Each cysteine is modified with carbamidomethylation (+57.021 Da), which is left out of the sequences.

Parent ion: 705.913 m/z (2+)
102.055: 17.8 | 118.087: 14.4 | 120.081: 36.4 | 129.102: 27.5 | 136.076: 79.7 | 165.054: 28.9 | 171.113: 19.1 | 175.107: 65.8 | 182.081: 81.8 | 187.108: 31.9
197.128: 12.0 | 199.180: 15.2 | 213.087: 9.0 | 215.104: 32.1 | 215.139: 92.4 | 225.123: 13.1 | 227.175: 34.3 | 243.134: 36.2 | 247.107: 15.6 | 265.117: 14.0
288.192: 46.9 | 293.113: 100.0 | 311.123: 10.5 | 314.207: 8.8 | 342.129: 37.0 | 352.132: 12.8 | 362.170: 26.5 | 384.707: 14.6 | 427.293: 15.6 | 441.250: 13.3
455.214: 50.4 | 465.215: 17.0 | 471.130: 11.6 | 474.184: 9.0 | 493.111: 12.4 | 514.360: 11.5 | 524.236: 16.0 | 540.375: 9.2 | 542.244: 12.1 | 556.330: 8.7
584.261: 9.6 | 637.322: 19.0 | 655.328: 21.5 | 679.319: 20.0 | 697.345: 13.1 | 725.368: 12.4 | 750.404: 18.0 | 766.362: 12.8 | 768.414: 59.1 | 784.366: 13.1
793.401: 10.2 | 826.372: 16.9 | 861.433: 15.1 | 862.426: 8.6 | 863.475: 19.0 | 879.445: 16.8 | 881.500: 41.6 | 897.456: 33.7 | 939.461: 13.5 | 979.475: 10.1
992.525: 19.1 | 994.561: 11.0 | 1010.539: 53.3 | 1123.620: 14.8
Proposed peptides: {"EIPDEISILLLGV": 0.99}
PTMs: none
Theoretical neutral mass: 1409.8017 Da
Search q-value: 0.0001
Precursor neutral mass: 1409.811 Da
Peptide ends: one end was not made by the enzyme
Residues the ladder does not order: E1-I2, P3-D4
Fragment annotation: 102.055 is a1; 118.087 is y1; 175.107 is y2; 215.139 is a2; 225.123 is b2-H2O; 243.134 is b2; 288.192 is y3; 314.207 is internal-ISI; 342.129 is internal-PDE; 427.293 is internal-ISIL; 455.214 is b4; 514.360 is y5; 542.244 is internal-PDEIS; 584.261 is b5; 655.328 is internal-PDEISI; 697.345 is b6; 766.362 is b7-H2O; 784.366 is b7; 879.445 is b8-H2O; 897.456 is b8; 992.525 is b9-H2O; 1010.539 is b9; 1123.620 is b10

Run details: The sample was sourced from Homo sapiens. Sample conditions: material: tracheal aspirate; clinical group: intubated premature infant with lung injury. Digestion was done with trypsin. Mass spectrometer Q Exactive, fragmentation HCD.